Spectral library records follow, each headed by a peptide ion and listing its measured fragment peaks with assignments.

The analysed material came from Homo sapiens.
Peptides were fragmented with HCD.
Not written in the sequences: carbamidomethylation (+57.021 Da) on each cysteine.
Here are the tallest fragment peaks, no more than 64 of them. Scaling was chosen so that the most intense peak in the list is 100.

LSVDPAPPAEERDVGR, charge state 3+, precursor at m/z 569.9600
125.108 2
128.107 1
141.102 8 internal-PA-CO
155.118 4
159.113 8 internal-SV-CO
169.097 13 internal-PA
173.128 17 a2
175.119 8 y1
183.113 4 b2-H2O
187.108 9 internal-SV
201.123 23 b2
213.086 2 internal-DP
215.102 4 internal-VD
232.140 1 y2
266.113 2
266.151 1 internal-PAP
282.181 12 b3-H2O
284.009 2
284.124 2 internal-DPA
298.139 2 internal-PAE
302.134 13 internal-SVD
331.208 49 y3
331.248 2
366.193 2 y6 2+
375.858 5
395.191 3 internal-PPAE
415.218 7 b4
432.559 1
446.235 2 y4
466.236 2 y8 2+
514.758 7 y9 2+
533.270 4
554.774 10 y10-NH3 2+
555.274 10 y10-NH3 2+ M+1
563.286 58 y10 2+
598.804 11 y11 2+
602.337 2 y5
638.318 1
639.319 2
647.330 100 y12 2+
696.832 2
704.845 5 y13 2+
731.382 2 y6
754.378 1 y14 2+
754.870 2
795.357 8
796.370 2
797.882 2
798.909 1
833.385 1
872.419 2
963.454 18
968.475 2
969.472 2
1011.488 4 y9-NH3
1028.526 2
1120.541 2
1125.549 2
Estimated confidence: very strong

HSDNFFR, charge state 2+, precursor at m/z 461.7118
110.072 100 imm H
112.087 1 imm R-NH3
116.071 1
120.081 9 imm F
138.066 2
147.076 1
152.082 3
156.077 2
158.092 4 y1-NH3
175.119 15 y1
179.093 2
180.077 3
190.097 2
195.088 2
197.103 5 a2
207.088 1 b2-H2O
225.098 15 b2
230.077 2 internal-DN
234.123 1 internal-NF-CO
262.119 1 internal-NF
267.149 1
292.104 3
305.161 6 y2-NH3
317.109 3 internal-SDN
322.114 1 b3-H2O
322.187 3 y2
327.093 1
340.124 3 b3
359.028 2
377.145 1 internal-DNF
429.090 1
436.186 2
437.701 1
438.202 1
444.194 3
452.230 2 y3-NH3
452.706 27 parent-H2O 2+
454.167 3 b4
464.177 3 internal-SDNF
469.256 3 y3
566.279 3
573.241 2 a5
583.300 29 y4
601.236 5 b5
681.301 2 y5-NH3
698.325 22 y5
748.304 1 b6
765.330 1
767.345 4 y6-H2O
768.339 4
785.357 76 y6
795.341 15
Estimated confidence: very strong

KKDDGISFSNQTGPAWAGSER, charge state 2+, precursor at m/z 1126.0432
129.103 26
175.119 31 y1
199.108 3
222.160 6
226.119 4 internal-GPA
240.171 5 b2-NH3
257.197 24 b2
288.083 5 internal-DDG
304.162 6 y2
354.214 6 b3-H2O
359.157 8 internal-KDD
372.225 25 b3
373.171 3 internal-DGIS
387.152 5
391.194 8 y3
401.168 4 internal-DDGI
448.216 40 y4
469.240 4 b4-H2O
487.252 93 b4
519.253 49 y5
529.262 10
544.273 8 b5
629.362 14 a6
639.347 7 b6-H2O
657.357 55 b6
705.332 26 y6
726.379 4 b7-H2O
744.390 18 b7
776.367 4 y7
863.464 3 a8
873.423 32 y8
891.458 23 b8
930.443 53 y9
978.489 11 b9
1031.492 36 y10
1053.484 6 y20-NH3 2+
1061.994 26 y20 2+
1092.532 10 b10
1104.031 5
1108.031 5
1108.529 11
1111.541 4
1117.037 43 parent-H2O 2+
1117.534 100 parent-NH3 2+
1142.530 3 y11-NH3
1159.551 16 y11
1220.593 13 b11
1273.594 18 y12
1303.630 4 b12-H2O
1304.624 5 b12-NH3
1321.641 13 b12
1343.614 4
1360.627 39 y13
1378.662 8 b13
1507.695 22 y14
1546.751 6 b15
1577.707 5 y15-NH3
1594.727 53 y15
1707.819 5 y16
1732.835 7 b16
1764.834 40 y17
1803.876 5 b17
1879.863 11 y18
1994.893 12 y19
Estimated confidence: very strong

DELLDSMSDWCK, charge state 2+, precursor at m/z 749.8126
120.081 1
129.103 1 y1-H2O
130.086 1 y1-NH3
136.076 2
147.113 6 y1
159.092 2 imm W
181.061 5
199.072 4
199.180 10 internal-LL-CO
201.124 3 internal-LD-CO
215.138 1 internal-EL-CO
217.082 26 a2
227.176 5 internal-LL
229.117 2 internal-LD
243.133 1 internal-EL
245.077 100 b2
260.088 2
298.142 2 internal-LDS-H2O
307.143 18 y2
312.155 3
316.095 1 internal-DSM-H2O
316.150 2 internal-LDS
330.167 5 a3
334.107 1 internal-DSM
340.149 1 b3-H2O
342.202 5 internal-LLD
347.119 2 internal-WC
358.161 39 b3
373.172 1
471.244 2 b4
493.223 16 y3
536.166 1
549.175 3 internal-SDWC
608.249 5 y4
695.281 14 y5
709.318 1
722.239 1
794.370 1
826.324 9 y6
913.354 22 y7
1010.361 3
1028.381 53 y8
1123.467 2
1141.229 1
1141.468 31 y9
1254.538 6 y10
Estimated confidence: very strong

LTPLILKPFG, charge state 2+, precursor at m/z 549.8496
120.081 2 imm F
125.107 4
129.102 27
142.123 18
152.107 7
169.133 5
183.149 83 internal-PL-CO
187.144 31 a2
199.181 2 internal-LI-CO
209.091 2
211.144 100 internal-PL
215.139 26 b2
215.158 2
217.134 7 internal-PF-CO
221.084 6
223.108 6 y2
226.155 2 internal-KP
227.175 6 internal-LI
239.095 8
242.186 11 internal-LK
245.129 6 internal-PF
271.044 9
294.181 2 b3-H2O
295.103 6
295.964 2
301.142 5
320.160 59 y3
322.175 2
324.194 2
324.228 37 internal-PLI
330.953 6
332.969 2
339.955 13
346.928 9
350.983 2
355.271 12 internal-ILK
357.965 16
369.123 6
375.975 2
385.964 2
396.979 2
406.952 4
409.319 6
425.277 5 b4
430.246 2 y4-H2O
430.932 12
437.311 17 internal-PLIL
442.784 45 y8 2+
442.982 37
446.019 3
448.256 28 y4
460.993 25
468.354 1 internal-LILK
490.954 17
508.963 2
520.350 5 b5-H2O
538.357 4 b5
540.845 2 parent-H2O 2+
561.339 50 y5
565.406 17 internal-PLILK
633.436 2 b6-H2O
674.423 95 y6
787.505 24 y7
884.558 31 y8
Estimated confidence: very strong